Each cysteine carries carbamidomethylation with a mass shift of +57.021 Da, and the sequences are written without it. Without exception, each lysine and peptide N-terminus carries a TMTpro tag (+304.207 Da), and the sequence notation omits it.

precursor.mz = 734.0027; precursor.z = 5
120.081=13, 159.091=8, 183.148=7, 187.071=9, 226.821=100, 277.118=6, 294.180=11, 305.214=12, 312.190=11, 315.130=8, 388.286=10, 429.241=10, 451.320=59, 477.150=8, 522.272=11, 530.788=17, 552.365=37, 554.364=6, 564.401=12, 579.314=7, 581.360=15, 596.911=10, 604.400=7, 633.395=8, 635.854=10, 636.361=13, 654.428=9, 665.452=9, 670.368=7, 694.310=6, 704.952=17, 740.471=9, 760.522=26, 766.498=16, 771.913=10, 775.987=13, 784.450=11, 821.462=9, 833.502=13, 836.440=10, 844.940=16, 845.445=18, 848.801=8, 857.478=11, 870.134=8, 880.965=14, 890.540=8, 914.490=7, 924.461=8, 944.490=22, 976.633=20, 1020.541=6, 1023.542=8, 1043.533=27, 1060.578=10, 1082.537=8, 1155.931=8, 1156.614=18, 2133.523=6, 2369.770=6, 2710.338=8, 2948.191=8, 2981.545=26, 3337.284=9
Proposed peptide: YIEVHNPLSTTEAQFEGQEIVPITLTK
Confidence in the match: 90%
PTMs: only the fixed ones
Elemental formula: C154[13C]14H267N35[15N]4O51
Calculated mass: 3664.9849 Da
Mass error: -2.1 ppm
Explained intensity: 45%
Neutral mass: 3664.977 Da
Fragment annotation: Imm-F (120.081); int(PIT-H2O) (294.180); whole tag (305.214); int(PIT) (312.190); int(EGQ) (315.130); y1 (451.320); b6-NH3²⁺ (522.272); b6²⁺ (530.788); y2 (552.365); b7²⁺ (579.314); b2 (581.360); b8²⁺ (635.854); b8²⁺ iso1 (636.361); y3 (665.452); b9-H2O²⁺ (670.368); y4 (766.498); b11-NH3²⁺ (771.913); b12-NH3²⁺ (836.440); b12²⁺ (844.940); b12²⁺ iso1 (845.445); b14²⁺ (944.490); y6 (976.633); b6-NH3 (1043.533); b6 (1060.578); b16²⁺ (1082.537)

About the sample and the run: Digestion enzyme: trypsin. Run on Orbitrap Fusion Lumos.